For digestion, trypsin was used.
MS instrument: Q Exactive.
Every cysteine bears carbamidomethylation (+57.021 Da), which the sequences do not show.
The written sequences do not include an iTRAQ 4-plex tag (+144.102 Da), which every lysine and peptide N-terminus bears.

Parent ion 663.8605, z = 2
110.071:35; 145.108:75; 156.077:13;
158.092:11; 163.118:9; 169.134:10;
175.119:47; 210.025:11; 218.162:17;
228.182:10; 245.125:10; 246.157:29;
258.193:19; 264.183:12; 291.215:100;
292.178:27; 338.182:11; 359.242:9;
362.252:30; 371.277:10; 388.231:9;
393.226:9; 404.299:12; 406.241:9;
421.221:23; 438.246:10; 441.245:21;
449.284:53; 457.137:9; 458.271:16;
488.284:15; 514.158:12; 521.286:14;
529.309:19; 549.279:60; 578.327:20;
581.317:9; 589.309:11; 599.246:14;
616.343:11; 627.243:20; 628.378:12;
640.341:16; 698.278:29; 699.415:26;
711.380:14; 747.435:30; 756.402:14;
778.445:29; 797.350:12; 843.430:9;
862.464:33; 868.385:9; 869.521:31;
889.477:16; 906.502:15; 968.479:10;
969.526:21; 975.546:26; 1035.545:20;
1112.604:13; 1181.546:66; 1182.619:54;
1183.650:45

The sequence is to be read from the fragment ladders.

Neutral mass 1325.706 Da (precursor m/z 663.8605, 2+).

Starting from water plus a proton (19.018), the y series reads from the C-terminus:
y1 291.215: +272.197 = K(+144.10)
y2 362.252: +71.037 = A
y3 449.284: +87.032 = S
y4 578.327: +129.043 = E
y6 778.445: +200.118 = maybe L/I + S, or T + V; order not shown
y7 906.502: +128.057 = Q
y8 1035.545: +129.043 = E
Taking the last y ion from MH+ leaves 291.17 = F with the terminal +144.10

Beginning at a proton (1.007), read the b ions from the N-terminus:
b1 292.178: +291.171 = F with the terminal +144.10
b2 421.221: +129.043 = E
b3 549.279: +128.058 = Q

That gives FEQ{200.118}ESAK; these steps do not settle the rest.

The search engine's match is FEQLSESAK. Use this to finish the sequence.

200.118: LS, 200.116 by calculation
Total: 1325.707 Da calculated, 1325.706 Da from the precursor.

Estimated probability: 0.99
Assignments:
whole tag	145.108
a1	264.183
y1	291.215
b1	292.178
y2	362.252
a2	393.226
b2	421.221
y3	449.284
a3	521.286
b3	549.279
y4	578.327
y6	778.445
y7-17	889.477
y7	906.502
y8	1035.545